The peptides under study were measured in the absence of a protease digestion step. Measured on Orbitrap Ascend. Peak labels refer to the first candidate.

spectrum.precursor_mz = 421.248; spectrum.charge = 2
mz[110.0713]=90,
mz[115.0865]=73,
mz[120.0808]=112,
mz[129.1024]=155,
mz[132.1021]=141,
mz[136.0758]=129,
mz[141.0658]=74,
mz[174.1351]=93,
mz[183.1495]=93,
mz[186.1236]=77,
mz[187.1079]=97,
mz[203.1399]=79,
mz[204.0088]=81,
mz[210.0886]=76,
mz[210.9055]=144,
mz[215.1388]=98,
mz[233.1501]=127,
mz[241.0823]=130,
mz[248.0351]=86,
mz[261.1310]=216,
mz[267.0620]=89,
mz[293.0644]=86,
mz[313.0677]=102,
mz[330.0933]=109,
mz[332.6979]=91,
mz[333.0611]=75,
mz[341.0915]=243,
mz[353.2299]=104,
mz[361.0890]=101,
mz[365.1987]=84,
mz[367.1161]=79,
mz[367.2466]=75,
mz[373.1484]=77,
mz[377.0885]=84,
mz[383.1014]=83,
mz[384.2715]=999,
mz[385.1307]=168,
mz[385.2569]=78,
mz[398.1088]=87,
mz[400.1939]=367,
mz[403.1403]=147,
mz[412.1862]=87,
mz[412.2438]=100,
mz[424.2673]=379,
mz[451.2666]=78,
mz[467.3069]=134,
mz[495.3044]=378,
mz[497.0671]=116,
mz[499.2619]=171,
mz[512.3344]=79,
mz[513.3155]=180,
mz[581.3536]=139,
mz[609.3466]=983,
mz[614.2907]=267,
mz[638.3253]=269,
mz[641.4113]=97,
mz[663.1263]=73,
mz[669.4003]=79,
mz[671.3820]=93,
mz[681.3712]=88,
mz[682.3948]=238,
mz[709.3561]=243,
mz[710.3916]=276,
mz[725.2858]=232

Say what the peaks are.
{"132.1021": "y1", "215.1388": "y2-H2O", "233.1501": "y2", "353.2299": "b3", "412.2438": "p-H2O²⁺", "424.2673": "b4", "467.3069": "a5", "495.3044": "b5", "581.3536": "a6", "609.3466": "b6", "710.3916": "b7"}

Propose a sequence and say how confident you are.
RPVAANTL (prob. 98%)

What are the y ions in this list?
y1 and y2.

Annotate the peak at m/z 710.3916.
Assignment for m/z 710.3916: b7, i.e. the first 7 residues (RPVAANT), charge 1+.

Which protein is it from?
Dual specificity tyrosine-phosphorylation-regulated kinase 1A (DYRK1A, Q13627), residues 683 to 690.

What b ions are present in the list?
b3, b4, b5, b6 and b7.